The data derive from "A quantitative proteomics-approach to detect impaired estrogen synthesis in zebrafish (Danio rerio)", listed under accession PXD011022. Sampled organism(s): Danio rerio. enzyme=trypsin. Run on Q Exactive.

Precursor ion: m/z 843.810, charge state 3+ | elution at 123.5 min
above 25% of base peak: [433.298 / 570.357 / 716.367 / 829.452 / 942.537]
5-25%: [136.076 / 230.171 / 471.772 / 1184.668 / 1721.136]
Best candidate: (tmt)-ELEDLLIEAIYSDIIHGK(tmt) - 90%
PTMs: a TMT 6/10/11-plex tag on the N-terminus and a TMT 6/10/11-plex tag on K18
Share of listed intensity explained: 91%
Bond coverage: 6 of 17
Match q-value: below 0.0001
Protein: COP9 constitutive photomorphogenic homolog subunit 7A (cops7a, F6PBL6)
Residues: 114-131
Organism: Danio rerio
Peak labels: 433.298 y(2), 570.357 y(3), 716.367 b(4), 829.452 b(5), 942.537 b(6), 1184.668 b(8), 136.076 immonium Y, 230.171 intact tag